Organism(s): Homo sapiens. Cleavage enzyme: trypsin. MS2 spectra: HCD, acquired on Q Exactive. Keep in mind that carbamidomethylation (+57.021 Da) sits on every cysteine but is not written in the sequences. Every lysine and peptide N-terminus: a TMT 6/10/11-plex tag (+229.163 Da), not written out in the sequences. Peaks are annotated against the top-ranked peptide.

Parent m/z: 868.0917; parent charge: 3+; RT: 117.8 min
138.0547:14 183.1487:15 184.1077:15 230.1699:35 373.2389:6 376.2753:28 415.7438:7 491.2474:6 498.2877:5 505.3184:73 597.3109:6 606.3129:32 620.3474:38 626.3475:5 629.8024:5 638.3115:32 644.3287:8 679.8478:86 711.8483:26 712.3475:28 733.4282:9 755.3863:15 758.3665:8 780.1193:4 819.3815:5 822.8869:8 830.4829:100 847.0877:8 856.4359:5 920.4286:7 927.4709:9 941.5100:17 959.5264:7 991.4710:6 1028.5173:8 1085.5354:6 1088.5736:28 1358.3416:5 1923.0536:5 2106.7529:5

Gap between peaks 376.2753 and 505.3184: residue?
The gap equals 129.0431 and corresponds to glutamate (E), which has a residue mass of 129.0426.

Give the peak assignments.
376.2753 y1+ +K, 505.3184 y2+ +E, 620.3474 y3+ +D, 733.4282 y4+ +I, 830.4829 y5+ +P, 415.7438 y5++, 959.5264 y6+ +E, 1088.5736 y7+ +E, 491.2474 b2+ +M(ox)N, 819.3815 b5+ +AQE, 920.4286 b6+ +T, 991.4710 b7+ +A, 941.5100 y6-H2O+, 498.2877 b3-CH4SO+, 626.3475 b4-CH4SO+, 755.3863 b5-CH4SO+, 856.4359 b6-CH4SO+, 927.4709 b7-CH4SO+, 1028.5173 b8-CH4SO+, 1085.5354 b9-CH4SO+, 230.1699 whole tag

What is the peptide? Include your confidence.
M(ox)NAQETATGM(ox)AFEEPIDEK
Assignment confidence: 90%

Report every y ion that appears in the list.
y1, y2, y3, y4, y5, y6 and y7.

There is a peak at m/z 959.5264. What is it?
The identity of the m/z 959.5264 peak is y6+: the last 6 residues (EPIDEK), charge 1+.

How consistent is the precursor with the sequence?
Error +7.2 ppm vs. calculated m/z 868.0854.

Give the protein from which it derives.
17S U2 SnRNP complex component HTATSF1 (HTATSF1, O43719), residues 411 to 429.